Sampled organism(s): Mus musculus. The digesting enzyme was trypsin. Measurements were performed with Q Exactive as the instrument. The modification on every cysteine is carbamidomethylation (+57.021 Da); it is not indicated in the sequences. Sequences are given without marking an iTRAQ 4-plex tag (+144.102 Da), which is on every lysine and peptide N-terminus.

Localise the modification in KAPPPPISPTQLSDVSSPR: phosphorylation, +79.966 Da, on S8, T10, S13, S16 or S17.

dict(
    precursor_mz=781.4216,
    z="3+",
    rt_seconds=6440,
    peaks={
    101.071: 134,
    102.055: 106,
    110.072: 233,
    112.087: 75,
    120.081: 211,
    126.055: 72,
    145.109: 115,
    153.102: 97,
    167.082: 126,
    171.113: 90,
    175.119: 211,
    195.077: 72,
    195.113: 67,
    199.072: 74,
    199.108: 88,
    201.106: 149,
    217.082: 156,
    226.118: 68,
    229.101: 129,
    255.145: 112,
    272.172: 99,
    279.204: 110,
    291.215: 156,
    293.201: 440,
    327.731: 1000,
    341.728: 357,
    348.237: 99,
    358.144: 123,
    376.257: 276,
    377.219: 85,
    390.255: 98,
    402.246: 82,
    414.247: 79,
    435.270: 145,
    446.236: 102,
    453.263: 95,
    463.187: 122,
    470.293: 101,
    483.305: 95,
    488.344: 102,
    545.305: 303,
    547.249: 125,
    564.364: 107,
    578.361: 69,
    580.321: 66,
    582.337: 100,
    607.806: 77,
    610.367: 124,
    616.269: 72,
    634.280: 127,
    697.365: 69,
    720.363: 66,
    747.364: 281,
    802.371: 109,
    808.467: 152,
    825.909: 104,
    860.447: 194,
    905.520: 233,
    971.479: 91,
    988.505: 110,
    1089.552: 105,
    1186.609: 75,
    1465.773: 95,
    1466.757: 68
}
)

Take y10 at 1089.552 and y11 at 1186.609: this evidence fits S8 and not T10. The evidence from y7 at 747.364, y8 at 860.447 and y9 at 988.505 fits S8 and not S13. Compatible with y5 at 545.305, y7 at 747.364 and y8 at 860.447: S8. Not compatible: S16. With the modification at S8, the peptide reads KAPPPPIS(+79.97)PTQLSDVSSPR.

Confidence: confident, 99%
Annotation:
293.20	b3^2+
341.73	b4^2+
545.31	y5
747.36	y7
175.12	y1
860.45	y8
101.07	Imm-Q
145.11	cleaved tag
255.15	y2-NH3
988.51	y9
1089.55	y10
488.34	b2
446.24	y4
272.17	y2
390.26	b5^2+
1465.77	b11-NH3
971.48	y9-NH3
1186.61	y11
112.09	Imm-R-NH3
578.36	b9-H3PO4^2+